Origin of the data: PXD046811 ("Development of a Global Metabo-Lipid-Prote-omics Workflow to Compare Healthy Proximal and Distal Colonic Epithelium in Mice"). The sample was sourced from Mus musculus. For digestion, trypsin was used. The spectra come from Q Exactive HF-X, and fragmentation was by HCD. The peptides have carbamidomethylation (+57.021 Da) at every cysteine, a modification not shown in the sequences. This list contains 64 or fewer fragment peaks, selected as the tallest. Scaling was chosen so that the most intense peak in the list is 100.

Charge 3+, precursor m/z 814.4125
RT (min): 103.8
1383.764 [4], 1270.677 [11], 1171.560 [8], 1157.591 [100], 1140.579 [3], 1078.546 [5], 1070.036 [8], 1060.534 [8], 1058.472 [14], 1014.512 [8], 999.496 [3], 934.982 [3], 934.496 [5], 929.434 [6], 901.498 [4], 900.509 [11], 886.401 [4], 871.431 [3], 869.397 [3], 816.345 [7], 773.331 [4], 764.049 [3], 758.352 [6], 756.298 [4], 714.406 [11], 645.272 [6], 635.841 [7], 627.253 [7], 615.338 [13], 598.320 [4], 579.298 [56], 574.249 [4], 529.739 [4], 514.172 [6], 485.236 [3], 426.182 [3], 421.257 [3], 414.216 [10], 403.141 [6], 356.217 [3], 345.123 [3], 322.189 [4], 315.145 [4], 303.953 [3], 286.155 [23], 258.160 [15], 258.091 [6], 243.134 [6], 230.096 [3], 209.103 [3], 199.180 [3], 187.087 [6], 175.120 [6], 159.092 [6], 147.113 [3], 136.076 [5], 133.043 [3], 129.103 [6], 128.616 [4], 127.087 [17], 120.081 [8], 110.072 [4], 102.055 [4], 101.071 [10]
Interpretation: VWQCGGQLEIIPCSVVGHVFR (very high)
Elemental formula: C109H169N31O29S2 | Error: +0.5 ppm | Matched intensity: 78% | Bonds covered: 15 of 20 | Neutral mass: 2440.216 Da
Fragment annotation:
101.07 imm(Q)
102.06 imm(E)
110.07 imm(H)
120.08 imm(F)
133.04 imm(C(cam))
159.09 imm(W)
175.12 y1
230.10 int(PC-CO)
243.13 int(LE)
258.09 int(PC)
258.16 a2
286.16 b2
315.15 int(WQ)
322.19 y2
345.12 int(PCS)
356.22 int(LEI)
403.14 int(QCGG)
414.22 b3
421.26 y3
574.25 b4
579.30 y10^2+
598.32 y5-NH3
615.34 y5
635.84 y11^2+
714.41 y6
816.35 b7
900.51 y8
929.43 b8
934.50 y17^2+
1014.51 y18^2+
1058.47 b9
1060.53 y9
1070.04 y19-NH3^2+
1078.55 y19^2+
1140.58 y10-NH3
1157.59 y10
1171.56 b10
1270.68 y11
1383.76 y12